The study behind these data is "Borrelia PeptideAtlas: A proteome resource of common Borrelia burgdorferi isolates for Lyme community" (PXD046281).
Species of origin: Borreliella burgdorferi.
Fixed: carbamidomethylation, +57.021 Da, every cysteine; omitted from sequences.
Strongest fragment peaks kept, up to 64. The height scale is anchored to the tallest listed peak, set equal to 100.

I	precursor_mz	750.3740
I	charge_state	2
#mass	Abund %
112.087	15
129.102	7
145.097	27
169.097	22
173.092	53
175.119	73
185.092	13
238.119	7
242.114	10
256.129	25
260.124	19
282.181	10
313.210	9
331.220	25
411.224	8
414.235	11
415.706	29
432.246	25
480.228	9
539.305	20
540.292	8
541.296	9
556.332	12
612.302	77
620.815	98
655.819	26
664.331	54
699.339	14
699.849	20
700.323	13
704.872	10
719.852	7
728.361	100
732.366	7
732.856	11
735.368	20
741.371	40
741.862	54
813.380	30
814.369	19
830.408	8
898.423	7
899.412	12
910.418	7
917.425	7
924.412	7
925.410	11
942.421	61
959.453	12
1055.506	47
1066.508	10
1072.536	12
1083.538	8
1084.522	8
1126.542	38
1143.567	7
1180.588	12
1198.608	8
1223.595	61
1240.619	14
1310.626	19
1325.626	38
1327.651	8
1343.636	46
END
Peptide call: TASPALQ(deam)NCPQRR (0.90)
Chemical formula: C60H102N22O21S | Calculated mass: 1498.7311 Da | Precursor error: +1.6 ppm | Observed mass: 1498.733 Da | Order not shown by the fragments: N8-C9, P10-Q11
Fragment ions: 112.087 = Imm-R-NH3; 145.097 = a2; 169.097 = internal-PA; 173.092 = b2; 175.119 = y1; 185.092 = internal-SP; 238.119 = internal-ASP-H2O; 242.114 = b3-H2O; 256.129 = internal-ASP; 260.124 = b3; 282.181 = internal-PAL; 313.210 = y2-H2O; 331.220 = y2; 411.224 = internal-PALQ(deam); 415.706 = y6^2; 480.228 = y7^2; 539.305 = y4-NH3; 541.296 = b6; 556.332 = y4; 612.302 = y10-NH3^2; 620.815 = y10^2; 655.819 = y11-NH3^2; 664.331 = y11^2; 699.339 = y5-NH3; 699.849 = y12^2; 741.371 = precursor-H2O^2; 741.862 = precursor-NH3^2; 813.380 = y6-NH3; 830.408 = y6; 942.421 = y7-NH3; 959.453 = y7; 1055.506 = y8-NH3; 1072.536 = y8; 1126.542 = y9-NH3; 1143.567 = y9; 1223.595 = y10-NH3; 1240.619 = y10; 1310.626 = y11-NH3; 1325.626 = b12; 1327.651 = y11